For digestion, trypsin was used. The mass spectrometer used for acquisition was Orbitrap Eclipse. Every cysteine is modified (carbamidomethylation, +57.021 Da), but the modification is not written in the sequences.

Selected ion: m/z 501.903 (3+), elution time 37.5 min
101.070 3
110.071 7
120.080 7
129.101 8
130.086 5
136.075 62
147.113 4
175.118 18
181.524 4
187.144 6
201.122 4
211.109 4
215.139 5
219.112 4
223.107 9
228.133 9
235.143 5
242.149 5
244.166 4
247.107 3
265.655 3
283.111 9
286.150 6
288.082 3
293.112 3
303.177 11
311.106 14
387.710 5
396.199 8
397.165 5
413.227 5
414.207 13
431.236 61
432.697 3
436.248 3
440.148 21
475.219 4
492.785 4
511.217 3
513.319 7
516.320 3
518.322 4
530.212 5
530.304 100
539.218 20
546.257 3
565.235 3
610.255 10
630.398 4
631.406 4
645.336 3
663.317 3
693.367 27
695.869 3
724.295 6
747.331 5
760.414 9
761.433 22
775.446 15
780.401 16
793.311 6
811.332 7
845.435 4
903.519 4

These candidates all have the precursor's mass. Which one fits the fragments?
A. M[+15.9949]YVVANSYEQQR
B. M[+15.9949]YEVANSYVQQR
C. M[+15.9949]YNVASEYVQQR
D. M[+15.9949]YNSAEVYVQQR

The answer is B, M[+15.9949]YEVANSYVQQR.

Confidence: 99%
Annotation:
101.070  immonium Q
136.075  immonium Y
175.118  y1
228.133  internal-VQ
247.107  b2-CH4SO
265.655  y4²⁺
283.111  a2
286.150  y2-NH3
293.112  internal-YE
303.177  y2
311.106  b2
413.227  y3-H2O
414.207  y3-NH3
431.236  y3
440.148  b3
475.219  b4-CH4SO
530.304  y4
539.218  b4
546.257  b5-CH4SO
610.255  b5
693.367  y5
724.295  b6
747.331  b7-CH4SO
780.401  y6
793.311  b7-H2O
811.332  b7